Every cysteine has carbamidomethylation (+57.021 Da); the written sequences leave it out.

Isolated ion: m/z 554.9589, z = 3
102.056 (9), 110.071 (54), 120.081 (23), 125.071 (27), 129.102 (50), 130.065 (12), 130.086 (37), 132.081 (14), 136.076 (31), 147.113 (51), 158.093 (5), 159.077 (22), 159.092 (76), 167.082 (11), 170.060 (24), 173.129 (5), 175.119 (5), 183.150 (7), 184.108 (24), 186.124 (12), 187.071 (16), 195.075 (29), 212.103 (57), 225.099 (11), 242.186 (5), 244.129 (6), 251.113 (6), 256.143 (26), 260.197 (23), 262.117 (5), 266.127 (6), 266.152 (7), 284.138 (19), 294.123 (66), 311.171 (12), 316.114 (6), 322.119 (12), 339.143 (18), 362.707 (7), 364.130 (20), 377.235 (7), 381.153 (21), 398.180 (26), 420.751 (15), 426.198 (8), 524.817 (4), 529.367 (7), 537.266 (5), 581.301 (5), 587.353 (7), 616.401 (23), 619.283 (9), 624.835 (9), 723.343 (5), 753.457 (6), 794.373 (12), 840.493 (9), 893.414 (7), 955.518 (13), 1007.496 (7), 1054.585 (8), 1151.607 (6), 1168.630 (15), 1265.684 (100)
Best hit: NPWPNVDSHSGVLLK
Confidence: near certain, 99%
Runners-up: none in contention
Molecular formula: C75H115N21O22 | Monoisotopic mass: 1661.8526 Da | Mass error: +1.4 ppm | Intensity explained: 63% | Cleavages seen: 11 of 14
Ion assignments:
147.113	y1+
260.197	y2+
529.367	y5+
616.401	y6+
753.457	y7+
377.235	y7++
840.493	y8+
420.751	y8++
955.518	y9+
1054.585	y10+
1168.630	y11+
1265.684	y12+
212.103	b2+
398.180	b3+
129.102	y1-H2O+
130.086	y1-NH3+
242.186	y2-H2O+
1151.607	y11-NH3+
624.835	y12-NH3++
195.075	b2-NH3+
381.153	b3-NH3+
184.108	a2+
225.099	int(SH)
244.129	int(SGV)
256.143	int(PW-CO)
284.138	int(PW)
311.171	int(PNV)
426.198	int(PNVD)
110.071	H immonium
159.092	W immonium

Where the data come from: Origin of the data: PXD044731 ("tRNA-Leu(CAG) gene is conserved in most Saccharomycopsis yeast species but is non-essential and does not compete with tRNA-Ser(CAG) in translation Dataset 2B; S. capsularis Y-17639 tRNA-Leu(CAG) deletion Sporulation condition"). Taxon: Saccharomycopsis capsularis. Sample conditions: strain: NRRL Y-17639; genotype: tRNA-Leu(CAG) deletion; material: cells; treatment: sporulation condition; medium: YM agar; time: 24 days at 25 °C. Protein digestion was performed with trypsin. The spectra were recorded on Q Exactive. Note that fragments of known charge are reported as if singly charged.